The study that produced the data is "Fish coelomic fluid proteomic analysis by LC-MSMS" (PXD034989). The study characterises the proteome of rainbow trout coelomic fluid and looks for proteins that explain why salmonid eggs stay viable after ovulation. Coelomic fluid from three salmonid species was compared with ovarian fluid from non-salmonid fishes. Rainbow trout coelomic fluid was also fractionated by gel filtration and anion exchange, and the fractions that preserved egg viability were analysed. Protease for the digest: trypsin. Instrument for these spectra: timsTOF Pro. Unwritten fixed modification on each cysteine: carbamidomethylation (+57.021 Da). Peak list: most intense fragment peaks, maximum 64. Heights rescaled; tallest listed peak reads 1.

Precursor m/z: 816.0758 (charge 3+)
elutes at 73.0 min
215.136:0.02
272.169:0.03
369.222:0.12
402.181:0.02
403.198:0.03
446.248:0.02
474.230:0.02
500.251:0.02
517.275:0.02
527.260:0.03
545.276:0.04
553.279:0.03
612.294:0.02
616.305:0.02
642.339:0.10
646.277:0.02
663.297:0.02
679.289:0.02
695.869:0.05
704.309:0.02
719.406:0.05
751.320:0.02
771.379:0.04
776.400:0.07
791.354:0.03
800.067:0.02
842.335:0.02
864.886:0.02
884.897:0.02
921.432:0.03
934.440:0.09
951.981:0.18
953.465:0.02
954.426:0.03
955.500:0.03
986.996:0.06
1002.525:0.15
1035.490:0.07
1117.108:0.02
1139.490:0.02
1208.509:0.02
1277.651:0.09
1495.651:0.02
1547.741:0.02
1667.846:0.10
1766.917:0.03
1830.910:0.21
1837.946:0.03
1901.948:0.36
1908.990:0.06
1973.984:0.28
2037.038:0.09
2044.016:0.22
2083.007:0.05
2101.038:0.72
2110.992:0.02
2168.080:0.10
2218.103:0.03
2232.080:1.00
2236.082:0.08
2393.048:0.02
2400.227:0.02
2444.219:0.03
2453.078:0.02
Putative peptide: TLMGAAAYNYIM[+15.9949]KPADSGALIMK (prob. 99%)
Chemical formula: C108H176N26O32S3
Calculated mass: 2445.2106 Da
Precursor mass error: -2.1 ppm
Order taken from the database: T1-L2, N9-Y10, M12-K13, A15-D16, S17-K23
Interpreted peaks:
y7 719.406
y10 1002.525
y12 1277.651
y13(2+) 695.869
y15 1667.846
y16 1830.910
y17 1901.948
y18(2+) 986.996
y19 2044.016
y20 2101.038
y21 2232.080
b2 215.136
b4 403.198
b5 474.230
b6 545.276
b7 616.305
b14(2+) 771.379
y16-64 1766.917
y17-64 1837.946
y18-64 1908.990
y20-64 2037.038
y20-18 2083.007
y21-64 2168.080
b6-18 527.260
a6 517.275
Further peaks fit a co-eluting peptide: FTGDEIQYGQSWTYECLPPR [z=3] - y2 272.169, y3 369.222, y5 642.339, b6 663.297, b7 791.354, y7 934.440, y8 1035.490, b10 1139.490